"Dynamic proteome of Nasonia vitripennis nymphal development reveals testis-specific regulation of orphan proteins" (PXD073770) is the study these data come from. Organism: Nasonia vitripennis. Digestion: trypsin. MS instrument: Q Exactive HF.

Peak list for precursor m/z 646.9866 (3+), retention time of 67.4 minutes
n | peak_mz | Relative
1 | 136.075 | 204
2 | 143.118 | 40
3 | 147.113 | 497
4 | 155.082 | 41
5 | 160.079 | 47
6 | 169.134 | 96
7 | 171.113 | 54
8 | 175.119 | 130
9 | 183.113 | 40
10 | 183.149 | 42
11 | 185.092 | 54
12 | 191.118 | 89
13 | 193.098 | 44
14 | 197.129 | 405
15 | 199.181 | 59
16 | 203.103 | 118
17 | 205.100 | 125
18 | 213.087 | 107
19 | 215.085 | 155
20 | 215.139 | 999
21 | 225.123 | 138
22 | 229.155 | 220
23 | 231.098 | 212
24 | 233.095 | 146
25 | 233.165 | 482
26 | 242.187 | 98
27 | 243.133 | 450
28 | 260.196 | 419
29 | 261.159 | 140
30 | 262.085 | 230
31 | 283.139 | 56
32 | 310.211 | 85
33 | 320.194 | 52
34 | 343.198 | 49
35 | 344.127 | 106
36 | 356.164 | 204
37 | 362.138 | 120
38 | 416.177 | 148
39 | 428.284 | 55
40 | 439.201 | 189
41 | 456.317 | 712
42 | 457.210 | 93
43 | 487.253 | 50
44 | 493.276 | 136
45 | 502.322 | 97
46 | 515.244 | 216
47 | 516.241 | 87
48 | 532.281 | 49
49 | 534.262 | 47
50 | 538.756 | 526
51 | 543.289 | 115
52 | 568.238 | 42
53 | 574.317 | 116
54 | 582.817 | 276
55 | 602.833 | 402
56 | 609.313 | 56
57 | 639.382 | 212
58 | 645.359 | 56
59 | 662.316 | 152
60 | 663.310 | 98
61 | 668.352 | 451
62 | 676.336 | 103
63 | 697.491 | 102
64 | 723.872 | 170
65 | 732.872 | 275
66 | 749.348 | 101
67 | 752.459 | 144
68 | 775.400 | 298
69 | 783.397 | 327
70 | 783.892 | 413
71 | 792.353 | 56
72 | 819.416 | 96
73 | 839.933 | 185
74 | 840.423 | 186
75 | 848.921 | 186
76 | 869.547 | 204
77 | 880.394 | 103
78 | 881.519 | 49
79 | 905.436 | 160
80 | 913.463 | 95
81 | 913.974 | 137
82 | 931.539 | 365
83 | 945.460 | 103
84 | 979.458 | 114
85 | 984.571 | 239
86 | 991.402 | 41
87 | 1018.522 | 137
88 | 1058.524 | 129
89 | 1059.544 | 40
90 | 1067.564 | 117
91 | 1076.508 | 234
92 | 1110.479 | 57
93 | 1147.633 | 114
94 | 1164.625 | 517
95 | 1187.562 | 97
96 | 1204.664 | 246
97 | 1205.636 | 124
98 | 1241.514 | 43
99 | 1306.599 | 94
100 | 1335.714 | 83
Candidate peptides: {"ELMTEMGYDGDKIPVIK": "strong"}
PTMs: none
Calculated mass: 1937.9478 Da
Precursor mass error: -5.1 ppm
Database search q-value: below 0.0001
Source protein: Elongation factor Tu (100121273, A0A7M7H1V9)
Organism: Nasonia vitripennis
Labelled peaks: [(136.08, "immonium Y"), (147.11, "y1"), (215.14, "a2"), (225.12, "b2-H2O"), (242.19, "y2-H2O"), (243.13, "b2"), (260.20, "y2"), (310.21, "internal IPV"), (344.13, "internal MTE-H2O"), (356.16, "b3-H2O"), (362.14, "internal MTE"), (416.18, "internal DGDK"), (456.32, "y4"), (457.21, "b4-H2O"), (574.32, "y10^2"), (602.83, "y11^2"), (668.35, "y12^2"), (697.49, "y6"), (723.87, "y13-H2O^2"), (732.87, "y13^2"), (783.40, "y14^2"), (783.89, "y14^2 iso1"), (848.92, "y15^2"), (869.55, "y8"), (984.57, "y9"), (1147.63, "y10"), (1204.66, "y11")]